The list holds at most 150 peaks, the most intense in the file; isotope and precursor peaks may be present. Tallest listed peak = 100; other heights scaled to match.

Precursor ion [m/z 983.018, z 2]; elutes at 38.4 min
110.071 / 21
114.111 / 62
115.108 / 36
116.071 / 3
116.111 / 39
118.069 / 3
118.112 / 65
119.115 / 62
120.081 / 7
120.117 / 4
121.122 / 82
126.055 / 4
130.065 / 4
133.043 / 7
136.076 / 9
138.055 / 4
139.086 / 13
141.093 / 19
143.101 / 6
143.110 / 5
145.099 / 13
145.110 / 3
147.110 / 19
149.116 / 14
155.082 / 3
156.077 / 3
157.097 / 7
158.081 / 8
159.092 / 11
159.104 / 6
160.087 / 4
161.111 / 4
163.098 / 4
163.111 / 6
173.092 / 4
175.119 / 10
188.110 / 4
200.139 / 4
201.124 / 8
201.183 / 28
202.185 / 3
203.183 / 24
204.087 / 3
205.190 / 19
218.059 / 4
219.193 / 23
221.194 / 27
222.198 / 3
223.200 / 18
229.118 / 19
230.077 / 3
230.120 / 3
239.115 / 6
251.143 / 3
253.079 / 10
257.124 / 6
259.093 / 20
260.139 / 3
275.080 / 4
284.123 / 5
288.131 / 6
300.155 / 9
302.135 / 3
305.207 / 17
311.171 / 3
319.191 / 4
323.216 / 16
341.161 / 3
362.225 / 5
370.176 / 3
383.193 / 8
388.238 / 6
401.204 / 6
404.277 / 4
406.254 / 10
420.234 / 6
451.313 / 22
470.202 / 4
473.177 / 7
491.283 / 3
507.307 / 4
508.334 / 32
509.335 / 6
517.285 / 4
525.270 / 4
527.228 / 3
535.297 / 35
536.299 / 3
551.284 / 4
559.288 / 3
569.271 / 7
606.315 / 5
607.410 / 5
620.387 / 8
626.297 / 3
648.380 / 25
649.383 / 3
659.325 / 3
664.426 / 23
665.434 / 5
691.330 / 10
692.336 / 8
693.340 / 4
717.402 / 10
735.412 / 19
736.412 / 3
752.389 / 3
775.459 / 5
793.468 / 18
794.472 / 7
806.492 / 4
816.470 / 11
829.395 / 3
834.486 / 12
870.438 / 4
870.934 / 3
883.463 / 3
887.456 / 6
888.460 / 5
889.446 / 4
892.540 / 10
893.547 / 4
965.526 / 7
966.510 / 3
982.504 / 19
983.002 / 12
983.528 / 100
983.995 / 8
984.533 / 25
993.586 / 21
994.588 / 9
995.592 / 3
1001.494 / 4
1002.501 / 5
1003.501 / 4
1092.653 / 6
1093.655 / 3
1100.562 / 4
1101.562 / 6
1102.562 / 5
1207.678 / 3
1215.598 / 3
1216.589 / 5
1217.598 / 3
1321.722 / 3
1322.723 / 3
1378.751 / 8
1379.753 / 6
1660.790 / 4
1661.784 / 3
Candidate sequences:
  VEATWGNDVTVEGVGK(itraq8), 0.99
Protein match: Uncharacterized protein (C7M84_002114, A0A3R7PWD6); Protein positions: 539-554; Species: Penaeus vannamei; Neutral mass: 1964.021 Da; Stretches of unproven order: V1-E2
Peak annotations: reporter (114.111) | reporter (115.108) | reporter (116.111) | reporter (118.112) | reporter (119.115) | reporter (120.117) | reporter (121.122) | immonium W (159.092) | a2+ (201.124) | b2+ (229.118) | b2+ 13C (230.120) | internal-EAT-H2O (284.123) | b3+ (300.155) | internal-EAT (302.135) | b4-H2O+ (383.193) | b4+ (401.204) | y1+ (451.313) | internal-WGND (473.177) | y2+ (508.334) | y2+ 13C (509.335) | b5-H2O+ (569.271) | y3+ (607.410) | b6-H2O+ (626.297) | y4+ (664.426) | y4+ 13C (665.434) | y5-H2O+ (775.459) | y5+ (793.468) | y5+ 13C (794.472) | y6+ (892.540) | y6+ 13C (893.547) | y7+ (993.586) | y7+ 13C (994.588) | y7+ 13C2 (995.592) | y8+ (1092.653) | y8+ 13C (1093.655) | y9+ (1207.678) | y10+ (1321.722) | y10+ 13C (1322.723) | y11+ (1378.751) | y11+ 13C (1379.753)

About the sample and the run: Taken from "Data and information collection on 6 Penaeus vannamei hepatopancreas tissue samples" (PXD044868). The material is from Penaeus vannamei. Sample conditions: material: hepatopancreas; treatment: white spot syndrome virus infection; time: 12 h post infection. The peptides come from proteins digested with trypsin. The measurements were made on Q Exactive HF.